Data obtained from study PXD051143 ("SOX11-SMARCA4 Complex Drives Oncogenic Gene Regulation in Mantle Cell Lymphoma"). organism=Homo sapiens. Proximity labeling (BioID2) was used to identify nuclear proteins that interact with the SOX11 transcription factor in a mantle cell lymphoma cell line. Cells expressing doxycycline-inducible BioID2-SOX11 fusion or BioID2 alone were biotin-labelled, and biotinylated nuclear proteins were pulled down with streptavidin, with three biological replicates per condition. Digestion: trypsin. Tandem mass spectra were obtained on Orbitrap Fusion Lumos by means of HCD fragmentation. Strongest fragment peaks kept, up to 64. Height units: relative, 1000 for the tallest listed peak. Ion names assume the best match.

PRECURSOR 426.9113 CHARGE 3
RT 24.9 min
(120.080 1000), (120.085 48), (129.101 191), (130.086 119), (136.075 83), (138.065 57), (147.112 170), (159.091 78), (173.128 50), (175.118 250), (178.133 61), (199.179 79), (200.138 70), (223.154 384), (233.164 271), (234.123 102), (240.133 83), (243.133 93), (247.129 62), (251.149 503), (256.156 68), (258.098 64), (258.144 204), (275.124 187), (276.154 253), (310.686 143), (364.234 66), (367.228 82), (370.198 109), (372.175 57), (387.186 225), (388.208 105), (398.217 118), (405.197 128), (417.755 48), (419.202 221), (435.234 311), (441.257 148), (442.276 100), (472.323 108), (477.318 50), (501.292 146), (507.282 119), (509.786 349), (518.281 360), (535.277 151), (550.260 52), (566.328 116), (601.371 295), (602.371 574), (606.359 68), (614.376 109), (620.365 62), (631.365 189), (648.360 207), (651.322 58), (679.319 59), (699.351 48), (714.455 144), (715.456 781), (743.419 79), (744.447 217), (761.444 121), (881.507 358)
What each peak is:
m/z 120.080: imm. F
m/z 129.101: y1-H2O
m/z 130.086: y1-NH3
m/z 147.112: y1
m/z 223.154: internal LH-CO
m/z 233.164: a2
m/z 243.133: internal IE
m/z 247.129: internal HH-CO
m/z 251.149: internal LH
m/z 258.144: y2-H2O
m/z 275.124: internal HH
m/z 276.154: y2
m/z 364.234: internal HLI
m/z 372.175: internal IEE
m/z 387.186: y3-H2O
m/z 388.208: internal LHH
m/z 398.217: b3
m/z 405.197: y3
m/z 441.257: y7++
m/z 477.318: internal HLII
m/z 501.292: internal LHHL
m/z 507.282: a4
m/z 509.786: y8++
m/z 518.281: y4
m/z 535.277: b4
m/z 566.328: y9++
m/z 620.365: a5
m/z 631.365: y5
m/z 648.360: b5
m/z 744.447: y6
m/z 761.444: b6
m/z 881.507: y7
First choice: FLHHLIIEEK, 0.99
Elemental formula: C61H95N15O15
Calculated monoisotopic mass: 1277.7132 Da
Precursor mass error: -0.9 ppm
Intensity explained: 60%
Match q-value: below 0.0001
Order not fixed by the main ion series: none